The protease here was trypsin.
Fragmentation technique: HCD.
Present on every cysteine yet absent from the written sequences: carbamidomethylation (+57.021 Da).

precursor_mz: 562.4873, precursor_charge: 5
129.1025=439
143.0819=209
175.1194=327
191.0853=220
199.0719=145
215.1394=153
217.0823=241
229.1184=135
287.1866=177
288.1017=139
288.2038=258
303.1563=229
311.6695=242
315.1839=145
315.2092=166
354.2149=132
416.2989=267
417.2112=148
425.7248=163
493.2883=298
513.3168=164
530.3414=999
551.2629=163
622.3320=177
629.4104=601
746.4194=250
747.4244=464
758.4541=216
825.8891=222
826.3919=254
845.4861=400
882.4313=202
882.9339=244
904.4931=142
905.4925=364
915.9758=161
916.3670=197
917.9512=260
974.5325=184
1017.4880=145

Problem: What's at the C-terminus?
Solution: Residue: arginine (R).

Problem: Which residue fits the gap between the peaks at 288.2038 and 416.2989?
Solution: The two peaks differ by 128.0951; this matches lysine (K), residue mass 128.0950.

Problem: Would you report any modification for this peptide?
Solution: Yes, as follows: deamidation on Q19.

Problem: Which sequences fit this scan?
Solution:
1. KVQHELDEAEERADIAESQ(deam)VNKLR 0.99

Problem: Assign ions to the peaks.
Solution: 175.12 (y1) | 288.20 (y2) | 416.30 (y3) | 530.34 (y4) | 629.41 (y5) | 315.21 (y5++) | 758.45 (y6) | 845.49 (y7) | 974.53 (y8) | 493.29 (b4) | 622.33 (b5) | 311.67 (b5++) | 425.72 (b7++) | 825.89 (b14++) | 882.43 (b15++) | 917.95 (b16++) | 513.32 (y4-NH3) | 303.16 (b5-NH3++) | 417.21 (b7-NH3++) | 199.07 (int. ES-H2O) | 217.08 (int. ES) | 229.12 (int. LD) | 826.39 (b14++ 13C) | 882.93 (b15++ 13C)